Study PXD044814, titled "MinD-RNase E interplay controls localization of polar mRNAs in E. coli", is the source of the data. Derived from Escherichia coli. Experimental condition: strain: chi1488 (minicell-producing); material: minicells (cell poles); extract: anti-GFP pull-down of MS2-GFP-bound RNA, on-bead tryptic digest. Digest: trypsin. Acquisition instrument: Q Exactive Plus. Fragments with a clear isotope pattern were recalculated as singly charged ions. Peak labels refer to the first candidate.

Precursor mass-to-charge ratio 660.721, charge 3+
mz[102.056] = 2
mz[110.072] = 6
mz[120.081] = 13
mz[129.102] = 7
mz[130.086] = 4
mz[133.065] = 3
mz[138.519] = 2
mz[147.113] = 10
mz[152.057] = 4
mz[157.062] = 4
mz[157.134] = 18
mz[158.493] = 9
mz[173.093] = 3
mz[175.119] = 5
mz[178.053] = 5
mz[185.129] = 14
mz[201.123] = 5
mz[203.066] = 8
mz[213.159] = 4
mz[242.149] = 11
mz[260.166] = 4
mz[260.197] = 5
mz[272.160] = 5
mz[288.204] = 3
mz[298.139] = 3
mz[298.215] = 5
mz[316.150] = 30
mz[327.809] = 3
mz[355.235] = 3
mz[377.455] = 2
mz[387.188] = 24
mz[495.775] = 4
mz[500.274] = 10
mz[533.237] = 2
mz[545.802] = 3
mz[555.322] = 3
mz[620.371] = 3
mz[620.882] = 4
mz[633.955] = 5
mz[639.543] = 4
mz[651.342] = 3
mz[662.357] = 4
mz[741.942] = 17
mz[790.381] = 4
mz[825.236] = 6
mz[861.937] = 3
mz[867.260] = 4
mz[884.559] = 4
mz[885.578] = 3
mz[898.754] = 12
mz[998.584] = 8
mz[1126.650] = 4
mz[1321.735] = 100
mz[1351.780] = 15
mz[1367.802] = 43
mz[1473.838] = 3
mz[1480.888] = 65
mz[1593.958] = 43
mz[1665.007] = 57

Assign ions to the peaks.
147.113: y1
260.197: y2
884.559: y8
998.584: y9
1126.650: y10
620.371: y11++
1367.802: y12
1480.888: y13
1593.958: y14
1665.007: y15
203.066: b2
316.150: b3
387.188: b4
500.274: b5
1321.735: b12
129.102: y1-H2O
130.086: y1-NH3
555.322: y10-NH3++
298.139: b3-H2O
157.134: IA-CO internal
173.093: TA internal
185.129: IA internal
242.149: IQ internal
298.215: IAL internal
355.235: LIQ internal

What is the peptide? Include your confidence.
SDIALIQIQNPKNLTAIK
Confidence: 99%

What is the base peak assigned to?
m/z 1321.735 is identified as b12, representing the first 12 residues (SDIALIQIQNPK), charge 1+.

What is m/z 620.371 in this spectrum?
The signal at m/z 620.371 is annotated y11++: the last 11 residues (IQNPKNLTAIK), charge 2+.

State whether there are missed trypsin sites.
The count is 1, after K12.